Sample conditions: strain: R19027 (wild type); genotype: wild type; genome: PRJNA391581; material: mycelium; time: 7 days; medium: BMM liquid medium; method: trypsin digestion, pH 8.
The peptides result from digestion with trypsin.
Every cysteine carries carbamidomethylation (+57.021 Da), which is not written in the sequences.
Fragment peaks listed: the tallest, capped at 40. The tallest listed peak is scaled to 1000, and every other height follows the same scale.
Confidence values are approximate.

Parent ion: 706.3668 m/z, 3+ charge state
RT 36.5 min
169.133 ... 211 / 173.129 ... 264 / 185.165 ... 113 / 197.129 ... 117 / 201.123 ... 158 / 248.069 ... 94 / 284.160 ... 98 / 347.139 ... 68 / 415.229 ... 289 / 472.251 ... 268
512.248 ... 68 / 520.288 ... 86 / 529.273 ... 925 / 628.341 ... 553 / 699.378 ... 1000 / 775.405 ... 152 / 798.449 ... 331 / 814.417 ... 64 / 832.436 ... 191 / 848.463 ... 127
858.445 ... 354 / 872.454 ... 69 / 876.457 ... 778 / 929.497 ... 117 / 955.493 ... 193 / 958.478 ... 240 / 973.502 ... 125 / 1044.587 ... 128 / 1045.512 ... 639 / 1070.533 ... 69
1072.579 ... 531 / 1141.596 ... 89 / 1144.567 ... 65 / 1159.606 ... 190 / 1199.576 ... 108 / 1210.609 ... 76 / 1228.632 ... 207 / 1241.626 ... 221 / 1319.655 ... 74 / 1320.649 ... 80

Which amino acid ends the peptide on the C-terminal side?
Lysine, K.

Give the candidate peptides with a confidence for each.
TVYRGPTTPVSCVAVGGPGNK - firm, 99%

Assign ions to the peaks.
y8 699.378; y6 529.273; b8 876.457; y11 1045.512; y7 628.341; b10 1072.579; b8-H2O 858.445; y9 798.449; y4 415.229; y5 472.251; a2 173.129; y10 958.478; y13 1241.626; internal PV-CO 169.133; b9-H2O 955.493; b11 1159.606; b2 201.123; b7 775.405; a10 1044.587; a8 848.463; b9 973.502; internal PV 197.129; internal PVS 284.160; internal SC 248.069; b11-H2O 1141.596; b4 520.288; b12 iso1 1320.649; b12 1319.655; internal VSC 347.139; y6-NH3 512.248; y12 1144.567; b16-H2O 2+ 814.417